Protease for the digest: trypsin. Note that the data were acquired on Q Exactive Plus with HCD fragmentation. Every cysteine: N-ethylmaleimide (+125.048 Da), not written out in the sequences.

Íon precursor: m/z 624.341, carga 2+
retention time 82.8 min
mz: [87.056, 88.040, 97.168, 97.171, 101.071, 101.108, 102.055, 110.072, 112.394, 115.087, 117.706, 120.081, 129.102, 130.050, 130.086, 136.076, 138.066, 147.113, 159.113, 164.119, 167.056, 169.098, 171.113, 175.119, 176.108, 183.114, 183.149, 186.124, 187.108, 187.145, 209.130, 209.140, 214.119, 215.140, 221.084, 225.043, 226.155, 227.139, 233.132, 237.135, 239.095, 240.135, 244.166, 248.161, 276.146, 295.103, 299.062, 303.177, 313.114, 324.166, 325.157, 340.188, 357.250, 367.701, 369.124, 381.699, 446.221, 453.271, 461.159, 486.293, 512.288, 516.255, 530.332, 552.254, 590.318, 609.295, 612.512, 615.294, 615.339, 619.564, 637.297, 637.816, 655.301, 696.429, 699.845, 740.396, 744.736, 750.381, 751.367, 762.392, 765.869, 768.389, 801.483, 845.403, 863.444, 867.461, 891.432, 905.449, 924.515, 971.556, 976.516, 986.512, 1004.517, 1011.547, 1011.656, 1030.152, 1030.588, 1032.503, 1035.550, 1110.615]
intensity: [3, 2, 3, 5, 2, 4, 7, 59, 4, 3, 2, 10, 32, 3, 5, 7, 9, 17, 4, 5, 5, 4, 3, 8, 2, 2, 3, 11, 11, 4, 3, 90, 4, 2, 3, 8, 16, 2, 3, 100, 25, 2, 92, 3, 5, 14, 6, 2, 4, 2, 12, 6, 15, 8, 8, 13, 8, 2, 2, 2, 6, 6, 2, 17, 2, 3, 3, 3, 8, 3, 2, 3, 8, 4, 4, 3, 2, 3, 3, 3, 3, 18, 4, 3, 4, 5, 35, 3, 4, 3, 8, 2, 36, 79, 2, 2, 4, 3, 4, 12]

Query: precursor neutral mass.
The m/z less the proton mass (1.00728), all multiplied by 2, is 1246.667 Da.

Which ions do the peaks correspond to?
87.06 -> immonium N | 101.11 -> immonium K | 102.06 -> immonium E | 110.07 -> immonium H | 129.10 -> y1-H2O | 130.09 -> y1-NH3 | 147.11 -> y1 | 159.11 -> internal-VS-CO | 169.10 -> internal-VS-H2O | 187.11 -> internal-VS | 209.14 -> a2 | 226.16 -> y2-H2O | 227.14 -> y2-NH3 | 237.14 -> b2 | 244.17 -> y2 | 324.17 -> b3 | 325.16 -> b7++ | 340.19 -> internal-PLE | 357.25 -> y3 | 381.70 -> b8++ | 446.22 -> b9++ | 453.27 -> internal-PLEI | 486.29 -> y4 | 552.25 -> b6 | 615.34 -> prec-H2O++ | 696.43 -> y6 | 762.39 -> b8 | 891.43 -> b9 | 924.52 -> y9 | 976.52 -> a10 | 986.51 -> b10-H2O | 1004.52 -> b10 | 1011.55 -> y10 | 1110.62 -> y11

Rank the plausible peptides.
HVSGGNPLEIPK, almost certain